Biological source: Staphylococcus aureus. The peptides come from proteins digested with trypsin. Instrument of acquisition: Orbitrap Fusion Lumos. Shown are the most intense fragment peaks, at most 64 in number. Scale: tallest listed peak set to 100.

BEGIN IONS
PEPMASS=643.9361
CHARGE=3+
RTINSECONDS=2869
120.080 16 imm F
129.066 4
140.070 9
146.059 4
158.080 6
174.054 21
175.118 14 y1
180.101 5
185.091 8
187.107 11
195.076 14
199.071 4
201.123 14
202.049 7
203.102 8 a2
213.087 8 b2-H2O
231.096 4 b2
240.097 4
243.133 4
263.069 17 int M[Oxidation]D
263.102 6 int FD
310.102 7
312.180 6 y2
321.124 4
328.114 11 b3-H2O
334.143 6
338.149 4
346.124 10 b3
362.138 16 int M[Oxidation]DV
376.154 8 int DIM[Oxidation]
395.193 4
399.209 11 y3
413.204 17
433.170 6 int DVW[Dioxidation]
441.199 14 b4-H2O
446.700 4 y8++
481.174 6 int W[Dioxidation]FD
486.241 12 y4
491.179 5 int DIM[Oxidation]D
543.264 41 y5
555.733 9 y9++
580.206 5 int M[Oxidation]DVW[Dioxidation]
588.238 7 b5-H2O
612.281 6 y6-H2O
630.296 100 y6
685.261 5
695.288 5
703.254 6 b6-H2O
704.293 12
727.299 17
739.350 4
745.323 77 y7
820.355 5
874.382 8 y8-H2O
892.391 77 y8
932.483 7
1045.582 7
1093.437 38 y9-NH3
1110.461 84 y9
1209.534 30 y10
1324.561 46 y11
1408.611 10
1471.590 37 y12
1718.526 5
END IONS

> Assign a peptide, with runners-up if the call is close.
- ETDIM[Oxidation]DVW[Dioxidation]FDSGSSHR - good